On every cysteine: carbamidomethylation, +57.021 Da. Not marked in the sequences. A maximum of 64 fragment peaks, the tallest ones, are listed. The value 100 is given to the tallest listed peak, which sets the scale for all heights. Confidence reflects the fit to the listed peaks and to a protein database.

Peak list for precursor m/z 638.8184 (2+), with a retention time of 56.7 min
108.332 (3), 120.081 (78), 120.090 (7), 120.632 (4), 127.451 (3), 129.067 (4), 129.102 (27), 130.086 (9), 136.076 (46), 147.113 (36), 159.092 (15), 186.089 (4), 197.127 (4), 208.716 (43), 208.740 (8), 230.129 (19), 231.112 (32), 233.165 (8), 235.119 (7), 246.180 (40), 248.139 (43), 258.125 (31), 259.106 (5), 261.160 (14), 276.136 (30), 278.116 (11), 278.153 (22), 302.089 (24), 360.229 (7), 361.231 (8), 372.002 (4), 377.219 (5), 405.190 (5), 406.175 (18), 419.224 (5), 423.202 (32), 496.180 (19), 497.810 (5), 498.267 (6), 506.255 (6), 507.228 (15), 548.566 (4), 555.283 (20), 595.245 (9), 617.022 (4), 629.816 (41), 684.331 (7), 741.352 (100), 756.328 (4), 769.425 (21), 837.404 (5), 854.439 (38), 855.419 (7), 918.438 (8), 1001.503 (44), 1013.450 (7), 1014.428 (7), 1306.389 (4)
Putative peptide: QFFIGEGHDVK [secure, 99%]
Elemental formula: C59H85N15O17; Calculated monoisotopic mass: 1275.6248 Da; Bonds covered: 8 of 10; Protein's organism: Liquorilactobacillus hordei; Neutral mass: 1275.622 Da; Residues whose order the peaks leave open: Q1-F2, H8-D9
Annotation:
m/z 147.113: y1
m/z 246.180: y2
m/z 498.267: y4
m/z 555.283: y5
m/z 684.331: y6
m/z 741.352: y7
m/z 854.439: y8
m/z 1001.503: y9
m/z 276.136: b2
m/z 423.202: b3
m/z 129.102: y1-18
m/z 130.086: y1-17
m/z 837.404: y8-17
m/z 258.125: b2-18
m/z 259.106: b2-17
m/z 405.190: b3-18
m/z 406.175: b3-17
m/z 1013.450: b9-18
m/z 1014.428: b9-17
m/z 507.228: b9-18^2
m/z 248.139: a2
m/z 629.816: precursor-18^2
m/z 233.165: int(FI-28)
m/z 261.160: int(FI)
m/z 120.081: imm(F)

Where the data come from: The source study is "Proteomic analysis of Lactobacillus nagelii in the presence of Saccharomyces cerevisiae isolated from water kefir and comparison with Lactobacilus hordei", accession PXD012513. Sample details: organism: Liquorilactobacillus hordei; strain: TMW 1.1822; material: whole culture cells; treatment: none (single culture); time: 10 hour; medium: water kefir medium. Protein cleavage by trypsin. For these measurements the instrument was Q Exactive HF and fragmentation was done by HCD.